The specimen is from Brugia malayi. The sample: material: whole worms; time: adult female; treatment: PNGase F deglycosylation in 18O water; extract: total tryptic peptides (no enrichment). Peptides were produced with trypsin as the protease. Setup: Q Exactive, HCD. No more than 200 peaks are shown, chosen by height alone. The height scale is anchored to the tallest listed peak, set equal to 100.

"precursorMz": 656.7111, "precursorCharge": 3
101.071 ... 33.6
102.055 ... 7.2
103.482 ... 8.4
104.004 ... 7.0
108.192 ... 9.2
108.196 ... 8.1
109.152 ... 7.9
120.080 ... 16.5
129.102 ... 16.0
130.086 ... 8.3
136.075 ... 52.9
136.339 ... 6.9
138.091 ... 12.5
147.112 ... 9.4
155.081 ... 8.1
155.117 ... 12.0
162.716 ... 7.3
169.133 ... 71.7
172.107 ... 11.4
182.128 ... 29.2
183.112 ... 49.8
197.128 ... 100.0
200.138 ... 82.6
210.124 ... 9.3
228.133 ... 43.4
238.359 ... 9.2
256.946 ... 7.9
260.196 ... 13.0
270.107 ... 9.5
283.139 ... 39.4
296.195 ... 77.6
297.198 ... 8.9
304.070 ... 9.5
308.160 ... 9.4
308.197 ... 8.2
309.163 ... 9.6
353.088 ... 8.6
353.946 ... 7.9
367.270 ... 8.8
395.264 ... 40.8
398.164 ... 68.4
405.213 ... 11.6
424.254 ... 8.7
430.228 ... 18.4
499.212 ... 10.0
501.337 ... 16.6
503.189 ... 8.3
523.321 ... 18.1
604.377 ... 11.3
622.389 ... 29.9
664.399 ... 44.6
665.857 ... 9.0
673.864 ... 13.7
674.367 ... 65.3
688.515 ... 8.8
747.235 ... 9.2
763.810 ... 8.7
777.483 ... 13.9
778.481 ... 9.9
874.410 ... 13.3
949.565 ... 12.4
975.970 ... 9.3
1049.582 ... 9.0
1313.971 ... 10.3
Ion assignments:
147.112: y1+
260.196: y2+
501.337: y4+
664.399: y5+
777.483: y6+
949.565: y8+
673.864: y12++
228.133: b2+
424.254: b4+
523.321: b5+
622.389: b6+
129.102: y1-H2O+
130.086: y1-NH3+
210.124: b2-H2O+
308.160: b3-NH3+
604.377: b6-H2O+
101.071: a1+
200.138: a2+
283.139: int(PGQ)
296.195: int(VPV)
395.264: int(VPVV)
398.164: int(PGQD)
405.213: int(YLQ)
499.212: int(PGQDT)
136.075: imm(Y)
297.198: int(VPV) isotope
778.481: y6+ isotope
Peptide call: QVPVVVPGQDTALYLQLK (confidence 99%)
Chemical formula: C91H150N22O26
Precursor mass error: +1.2 ppm
Share of listed intensity explained: 53%
Backbone bonds with an ion: 10 of 17
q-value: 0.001
Source protein: Calponin-homology (CH) domain-containing protein (Bma-fln-1.2, A0A4E9FMM4)
Protein positions: 1227-1244
Species: Brugia malayi